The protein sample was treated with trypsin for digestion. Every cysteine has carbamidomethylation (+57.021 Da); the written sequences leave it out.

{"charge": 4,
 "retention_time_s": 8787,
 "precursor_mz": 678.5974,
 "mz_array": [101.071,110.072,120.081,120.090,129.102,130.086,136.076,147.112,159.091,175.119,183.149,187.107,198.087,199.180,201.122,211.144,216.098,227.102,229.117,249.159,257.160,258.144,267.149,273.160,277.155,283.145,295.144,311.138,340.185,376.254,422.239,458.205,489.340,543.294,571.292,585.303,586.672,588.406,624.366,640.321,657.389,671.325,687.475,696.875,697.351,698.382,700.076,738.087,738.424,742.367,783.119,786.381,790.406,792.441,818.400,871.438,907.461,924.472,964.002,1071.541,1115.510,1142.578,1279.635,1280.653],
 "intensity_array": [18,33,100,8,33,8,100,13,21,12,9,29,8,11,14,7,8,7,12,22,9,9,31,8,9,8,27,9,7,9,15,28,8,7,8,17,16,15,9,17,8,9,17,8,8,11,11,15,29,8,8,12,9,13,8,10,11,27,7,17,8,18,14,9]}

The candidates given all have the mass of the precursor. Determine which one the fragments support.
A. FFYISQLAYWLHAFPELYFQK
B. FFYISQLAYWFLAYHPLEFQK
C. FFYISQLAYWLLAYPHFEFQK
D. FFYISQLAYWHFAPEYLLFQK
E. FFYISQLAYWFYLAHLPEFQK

(A)
Tally of matched b and y ions: 15 for A, 8 for B, 10 for C, 8 for D and 8 for E.

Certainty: confident
Assignments:
136.076  Y immonium
120.081  F immonium
129.102  y(1)-H2O
110.072  H immonium
267.149  a(2)
458.205  b(3)
924.472  y(7)
295.144  b(2)
249.159  int YI-CO
159.091  W immonium
101.071  Q immonium
1142.578  y(9)
1071.541  y(8)
585.303  y(4)
640.321  y(10)²⁺
422.239  y(3)
201.122  int IS
1279.635  y(10)
147.112  y(1)
786.381  b(6)
698.382  y(5)
907.461  y(7)-NH3
871.438  y(13)²⁺
277.155  int YI
311.138  int FY
257.160  y(2)-H2O
258.144  y(2)-NH3
198.087  int SQ-H2O
130.086  y(1)-NH3
216.098  int SQ
571.292  b(4)
283.145  int FY-CO
696.875  y(11)²⁺
543.294  a(4)
227.102  int PE
340.185  int PEL